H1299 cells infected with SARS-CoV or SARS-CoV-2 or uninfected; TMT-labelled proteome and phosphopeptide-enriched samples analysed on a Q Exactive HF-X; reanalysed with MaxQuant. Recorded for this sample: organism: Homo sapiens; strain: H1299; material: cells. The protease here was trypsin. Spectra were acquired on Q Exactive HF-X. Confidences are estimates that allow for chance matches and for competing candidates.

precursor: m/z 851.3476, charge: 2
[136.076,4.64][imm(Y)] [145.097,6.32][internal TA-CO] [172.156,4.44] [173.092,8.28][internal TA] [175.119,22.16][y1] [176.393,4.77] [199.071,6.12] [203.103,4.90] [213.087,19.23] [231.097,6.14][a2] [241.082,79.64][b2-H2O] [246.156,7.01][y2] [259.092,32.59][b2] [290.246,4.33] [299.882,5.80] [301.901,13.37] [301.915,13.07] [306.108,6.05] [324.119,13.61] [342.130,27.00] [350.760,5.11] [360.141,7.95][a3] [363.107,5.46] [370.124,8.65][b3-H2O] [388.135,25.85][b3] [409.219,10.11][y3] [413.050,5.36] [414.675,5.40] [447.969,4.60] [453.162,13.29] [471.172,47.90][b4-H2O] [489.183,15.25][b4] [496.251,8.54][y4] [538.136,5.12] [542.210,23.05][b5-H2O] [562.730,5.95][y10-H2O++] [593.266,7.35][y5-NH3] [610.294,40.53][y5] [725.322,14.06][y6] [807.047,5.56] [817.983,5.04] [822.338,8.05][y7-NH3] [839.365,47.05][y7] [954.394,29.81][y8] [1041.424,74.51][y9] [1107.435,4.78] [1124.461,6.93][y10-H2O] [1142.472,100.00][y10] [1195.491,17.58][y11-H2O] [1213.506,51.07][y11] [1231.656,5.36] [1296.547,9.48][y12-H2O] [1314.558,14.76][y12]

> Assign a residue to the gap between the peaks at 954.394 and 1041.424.
They sit 87.030 apart, and that matches serine (S) (residue mass 87.032).

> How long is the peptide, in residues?
It contains 15 residues.

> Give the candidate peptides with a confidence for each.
{"[Acetyl]-SEETATSDNDNSYAR": "99%"}